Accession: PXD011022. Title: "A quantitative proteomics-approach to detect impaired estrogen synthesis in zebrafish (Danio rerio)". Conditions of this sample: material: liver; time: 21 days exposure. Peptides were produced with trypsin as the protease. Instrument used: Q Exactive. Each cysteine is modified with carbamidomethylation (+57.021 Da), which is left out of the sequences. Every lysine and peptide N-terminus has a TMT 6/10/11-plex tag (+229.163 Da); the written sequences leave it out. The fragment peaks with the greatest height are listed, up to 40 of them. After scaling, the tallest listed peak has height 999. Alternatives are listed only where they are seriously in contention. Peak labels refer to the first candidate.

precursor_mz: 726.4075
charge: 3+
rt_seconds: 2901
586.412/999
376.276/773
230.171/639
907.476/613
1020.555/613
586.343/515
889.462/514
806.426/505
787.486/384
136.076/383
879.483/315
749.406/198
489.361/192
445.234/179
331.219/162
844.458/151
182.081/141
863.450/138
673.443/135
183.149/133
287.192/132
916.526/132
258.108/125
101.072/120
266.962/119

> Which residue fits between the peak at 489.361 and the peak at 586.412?
Taking the difference yields 97.051, in agreement with proline (P), residue mass 97.053.

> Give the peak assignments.
ion	m/z
immonium Q	101.072
immonium Y	136.076
intact tag	230.171
int QE	258.108
b1	331.219
y1	376.276
y2	489.361
b4	586.343
y3	586.412
y4	673.443
b5	749.406
y6	787.486
b6	806.426
a7	879.483
b7-H2O	889.462
b7	907.476
y7	916.526
b8	1020.555

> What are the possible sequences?
TPTGYGTLIQEGGSPIK, probability 99%

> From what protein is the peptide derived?
Succinyl-CoA:3-ketoacid-coenzyme A transferase (oxct1b, Q08CC2), residues 165 to 181; number of other genes with the same peptide: 1.

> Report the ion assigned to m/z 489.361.
mz=489.361; ion=y2; description=the last 2 residues (IK), charge 1+